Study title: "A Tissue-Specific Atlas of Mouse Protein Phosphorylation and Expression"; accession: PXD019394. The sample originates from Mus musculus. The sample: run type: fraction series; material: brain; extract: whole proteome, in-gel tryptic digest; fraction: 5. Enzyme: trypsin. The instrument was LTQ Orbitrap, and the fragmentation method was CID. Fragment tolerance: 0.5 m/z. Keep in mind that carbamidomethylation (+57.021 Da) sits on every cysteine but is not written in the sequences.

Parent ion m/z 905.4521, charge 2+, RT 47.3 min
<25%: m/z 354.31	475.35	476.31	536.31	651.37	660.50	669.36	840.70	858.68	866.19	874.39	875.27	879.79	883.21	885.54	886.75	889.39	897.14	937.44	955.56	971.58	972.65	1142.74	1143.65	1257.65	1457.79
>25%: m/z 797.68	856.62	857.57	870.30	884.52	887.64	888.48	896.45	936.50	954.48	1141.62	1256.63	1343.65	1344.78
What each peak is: 660.50 = y6, 856.62 = y8, 971.58 = y9, 1141.62 = y11, 1256.63 = y12, 1343.65 = y13, 797.68 = y15 2+, 354.31 = b3, 669.36 = b6, 954.48 = b9, 536.31 = b5-H2O, 651.37 = b6-H2O, 936.50 = b9-H2O, 896.45 = precursor-H2O 2+, 857.57 = y8 isotope, 955.56 = b9 isotope, 972.65 = y9 isotope, 1142.74 = y11 isotope, 1257.65 = y12 isotope, 1344.78 = y13 isotope
Best hit: ESHLSN(+0.98)GLDPVAETAIR
Probability correct: 0.99
PTMs: deamidation on N6
Chemical formula: C76H124N22O29
Theoretical neutral mass: 1808.8905 Da
Intensity explained: 57%
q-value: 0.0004